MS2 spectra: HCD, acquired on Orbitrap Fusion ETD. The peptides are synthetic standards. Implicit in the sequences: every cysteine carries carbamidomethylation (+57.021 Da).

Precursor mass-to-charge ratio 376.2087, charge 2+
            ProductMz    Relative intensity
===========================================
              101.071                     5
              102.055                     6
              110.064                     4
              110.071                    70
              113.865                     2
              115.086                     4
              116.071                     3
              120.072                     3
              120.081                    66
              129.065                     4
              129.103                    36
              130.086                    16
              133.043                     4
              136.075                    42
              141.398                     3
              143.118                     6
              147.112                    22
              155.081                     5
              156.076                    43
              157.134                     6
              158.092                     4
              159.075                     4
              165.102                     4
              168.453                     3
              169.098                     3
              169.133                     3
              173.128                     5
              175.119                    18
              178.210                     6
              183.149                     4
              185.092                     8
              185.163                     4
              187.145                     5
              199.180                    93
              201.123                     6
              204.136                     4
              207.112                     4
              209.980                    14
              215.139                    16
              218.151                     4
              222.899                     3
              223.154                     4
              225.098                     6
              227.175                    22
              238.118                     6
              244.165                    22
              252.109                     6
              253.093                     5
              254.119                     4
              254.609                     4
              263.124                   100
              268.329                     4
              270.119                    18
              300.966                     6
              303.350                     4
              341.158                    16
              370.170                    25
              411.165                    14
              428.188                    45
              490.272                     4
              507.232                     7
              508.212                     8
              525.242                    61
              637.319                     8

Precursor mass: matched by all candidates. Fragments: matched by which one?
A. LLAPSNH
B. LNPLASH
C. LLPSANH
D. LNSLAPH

Candidate C, LLPSANH.

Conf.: confident
Fragment matches:
110.071  H immonium
156.076  y1+
159.075  internal SA
185.092  internal PS
199.180  a2+
227.175  b2+
252.109  y2-H2O+
253.093  y2-NH3+
254.119  y5-H2O++
254.609  y5-NH3++
263.124  y5++
270.119  y2+
341.158  y3+
370.170  internal PSAN
411.165  y4-NH3+
428.188  y4+
507.232  y5-H2O+
508.212  y5-NH3+
525.242  y5+